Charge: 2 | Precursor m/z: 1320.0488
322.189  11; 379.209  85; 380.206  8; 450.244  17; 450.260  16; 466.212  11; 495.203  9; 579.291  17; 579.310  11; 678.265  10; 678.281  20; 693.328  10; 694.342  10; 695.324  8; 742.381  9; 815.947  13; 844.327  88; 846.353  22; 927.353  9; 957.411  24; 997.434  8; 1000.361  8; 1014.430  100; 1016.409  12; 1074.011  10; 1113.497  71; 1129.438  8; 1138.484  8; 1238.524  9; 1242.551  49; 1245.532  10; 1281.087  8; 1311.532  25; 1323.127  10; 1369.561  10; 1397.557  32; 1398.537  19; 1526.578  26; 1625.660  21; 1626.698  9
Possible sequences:
1. ESFEGQM[Oxidation]TEDNIEVGIC[Trioxidation]NEAGFR - 0.90
Modifications: oxidation on M7 and trioxidation on C17
Share of listed intensity explained: 70%
Backbone bonds with an ion: 12 of 22
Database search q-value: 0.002
Protein's organism: Homo sapiens
Precursor neutral mass: 2638.083 Da
Fragment annotation: 1014.430 = y9; 844.327 = y7; 379.209 = y3; 1113.497 = y10; 1242.551 = y11; 1397.557 = b12; 1526.578 = b13; 1311.532 = precursor-17(2+); 957.411 = y8; 1625.660 = b14; 450.244 = y4; 579.291 = y5; 322.189 = y2; 693.328 = y6; 1369.561 = a12; 678.265 = b6; 1138.484 = y20(2+)

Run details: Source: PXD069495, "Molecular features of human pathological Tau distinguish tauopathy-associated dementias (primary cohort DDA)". Species sampled: Homo sapiens. Digestion of the proteins employed trypsin. The mass spectrometer used for acquisition was timsTOF Pro.